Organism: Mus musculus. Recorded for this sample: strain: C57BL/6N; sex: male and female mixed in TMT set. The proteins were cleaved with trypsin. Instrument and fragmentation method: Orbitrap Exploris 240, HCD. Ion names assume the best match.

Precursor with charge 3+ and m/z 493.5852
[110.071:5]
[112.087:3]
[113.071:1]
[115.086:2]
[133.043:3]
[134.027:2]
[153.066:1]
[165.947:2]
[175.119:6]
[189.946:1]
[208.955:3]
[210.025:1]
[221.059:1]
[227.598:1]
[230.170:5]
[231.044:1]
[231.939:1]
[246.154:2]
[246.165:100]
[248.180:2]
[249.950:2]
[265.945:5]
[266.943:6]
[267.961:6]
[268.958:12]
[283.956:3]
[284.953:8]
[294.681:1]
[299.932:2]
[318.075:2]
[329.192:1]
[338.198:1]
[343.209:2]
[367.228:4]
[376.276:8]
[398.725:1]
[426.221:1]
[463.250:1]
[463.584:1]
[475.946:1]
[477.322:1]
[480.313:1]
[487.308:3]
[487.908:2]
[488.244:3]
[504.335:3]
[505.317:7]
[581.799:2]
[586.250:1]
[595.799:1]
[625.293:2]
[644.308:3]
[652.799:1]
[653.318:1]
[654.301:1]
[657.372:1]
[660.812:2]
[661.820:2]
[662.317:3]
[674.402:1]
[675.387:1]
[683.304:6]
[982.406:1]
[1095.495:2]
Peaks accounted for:
175.119 y(1)
426.221 y(3)
586.250 y(4)
683.304 y(5)
367.228 b(1)
480.313 b(2)
398.725 b(4) 2+
595.799 b(7) 2+
982.406 y(7)-NH3
1095.495 y(8)-NH3
644.308 b(8)-NH3 2+
487.908 p-NH3 3+
110.071 Imm-H
112.087 Imm-R-NH3
133.043 Imm-C(cam)
230.170 intact tag
488.244 p-NH3 3+ 13C
Likeliest peptide: (tmt)-HLC(cam)RPC(cam)HNR (prob. 90%)
Mods: a TMT 6/10/11-plex tag on the N-terminus, carbamidomethylation on C3 and carbamidomethylation on C6; Neutral mass: 1477.734 Da; Residues the ladder does not order: C3-R4